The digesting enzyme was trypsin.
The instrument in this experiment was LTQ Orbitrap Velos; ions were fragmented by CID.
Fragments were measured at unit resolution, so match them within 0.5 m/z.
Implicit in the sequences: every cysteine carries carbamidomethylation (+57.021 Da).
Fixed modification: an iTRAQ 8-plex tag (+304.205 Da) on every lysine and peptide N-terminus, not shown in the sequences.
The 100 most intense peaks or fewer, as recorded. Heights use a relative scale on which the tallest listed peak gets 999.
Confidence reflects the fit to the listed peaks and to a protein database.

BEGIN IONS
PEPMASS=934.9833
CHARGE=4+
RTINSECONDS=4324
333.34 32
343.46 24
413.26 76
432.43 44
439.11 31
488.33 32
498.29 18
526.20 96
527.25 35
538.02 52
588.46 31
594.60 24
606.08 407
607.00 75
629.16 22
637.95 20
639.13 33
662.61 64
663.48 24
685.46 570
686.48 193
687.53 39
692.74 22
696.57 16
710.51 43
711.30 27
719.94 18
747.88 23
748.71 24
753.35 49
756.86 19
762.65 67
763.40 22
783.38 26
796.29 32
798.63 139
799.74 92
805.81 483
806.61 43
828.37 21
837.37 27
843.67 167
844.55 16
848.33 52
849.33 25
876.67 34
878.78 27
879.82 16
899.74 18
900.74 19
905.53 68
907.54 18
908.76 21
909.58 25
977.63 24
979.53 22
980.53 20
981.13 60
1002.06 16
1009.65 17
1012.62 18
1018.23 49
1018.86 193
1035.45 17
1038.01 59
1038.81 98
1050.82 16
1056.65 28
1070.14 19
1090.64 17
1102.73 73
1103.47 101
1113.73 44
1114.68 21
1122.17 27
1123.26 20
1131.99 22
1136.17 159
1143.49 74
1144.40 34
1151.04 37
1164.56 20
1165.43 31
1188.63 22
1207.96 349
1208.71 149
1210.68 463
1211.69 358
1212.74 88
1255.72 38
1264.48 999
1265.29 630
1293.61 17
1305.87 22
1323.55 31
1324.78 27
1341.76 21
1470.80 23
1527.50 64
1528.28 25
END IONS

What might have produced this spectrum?
1) EAYHAVVLSYGAEDHQPLEIPGEELPGVVSAR 99%

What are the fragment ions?
y3 333.34
y4 432.43
y6 588.46
y12^2 606.08
y7 685.46
y7 iso1 686.48
y8 798.63
y8 iso1 799.74
b19^3 805.81
b5 876.67
y9-H2O 909.58
y11 1113.73
y11 iso1 1114.68
y21^2 1122.17
b19^2 1207.96
y12 1210.68
y12 iso1 1211.69
b20^2 1264.48
y13-H2O 1305.87

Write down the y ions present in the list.
y3, y4, y6, y7, y8, y11, y12 and y21.